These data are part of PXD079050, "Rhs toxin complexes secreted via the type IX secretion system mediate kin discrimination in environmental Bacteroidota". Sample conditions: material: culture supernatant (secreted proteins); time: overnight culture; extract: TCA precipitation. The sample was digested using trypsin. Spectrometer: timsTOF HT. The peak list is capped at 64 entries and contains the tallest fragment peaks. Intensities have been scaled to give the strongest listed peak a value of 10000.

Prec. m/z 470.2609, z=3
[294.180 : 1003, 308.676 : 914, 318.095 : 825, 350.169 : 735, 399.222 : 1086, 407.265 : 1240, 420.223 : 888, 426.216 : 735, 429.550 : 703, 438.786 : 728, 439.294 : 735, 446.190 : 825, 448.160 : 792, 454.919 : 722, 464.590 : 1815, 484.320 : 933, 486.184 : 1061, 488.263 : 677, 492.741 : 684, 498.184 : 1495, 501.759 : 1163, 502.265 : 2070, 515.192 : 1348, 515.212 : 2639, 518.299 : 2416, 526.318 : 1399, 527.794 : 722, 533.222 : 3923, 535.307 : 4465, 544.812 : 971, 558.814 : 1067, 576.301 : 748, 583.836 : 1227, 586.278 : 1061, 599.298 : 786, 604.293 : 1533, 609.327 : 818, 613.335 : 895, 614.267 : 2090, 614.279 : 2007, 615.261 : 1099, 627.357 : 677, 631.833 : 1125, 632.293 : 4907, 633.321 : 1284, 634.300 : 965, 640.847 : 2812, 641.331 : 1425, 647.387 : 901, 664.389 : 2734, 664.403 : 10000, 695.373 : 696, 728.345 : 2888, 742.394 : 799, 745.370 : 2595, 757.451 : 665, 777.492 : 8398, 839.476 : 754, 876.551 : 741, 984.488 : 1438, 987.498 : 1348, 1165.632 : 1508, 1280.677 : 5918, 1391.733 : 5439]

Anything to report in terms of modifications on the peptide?
No.

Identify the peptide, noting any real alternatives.
1. KDDSSVIKEIFK (99%)

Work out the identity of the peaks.
294.180 [y2+] | 318.095 [internal-DDS] | 407.265 [y3+] | 438.786 [y7++] | 446.190 [b4+] | 464.590 [precursor-NH3+++] | 501.759 [b9++] | 515.212 [b5-H2O+] | 518.299 [y4-H2O+] | 533.222 [b5+] | 604.293 [a6+] | 614.279 [b6-H2O+] | 615.261 [b6-NH3+] | 631.833 [b11++] | 632.293 [b6+] | 640.847 [y11++] | 647.387 [y5-NH3+] | 664.403 [y5+] | 728.345 [b7-NH3+] | 745.370 [b7+] | 777.492 [y6+] | 876.551 [y7+] | 984.488 [b9-H2O+] | 1165.632 [y10+] | 1280.677 [y11+]

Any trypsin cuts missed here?
Missed cleavages: 2; C-terminal to K1 and K8.

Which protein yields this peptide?
Thioredoxin (D1632_11030, A0A3M7LDF9), residues 176 to 187 (other genes whose proteins hold it: 1).

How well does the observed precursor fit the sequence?
We calculate m/z 470.2609, so the error is -0.1 ppm.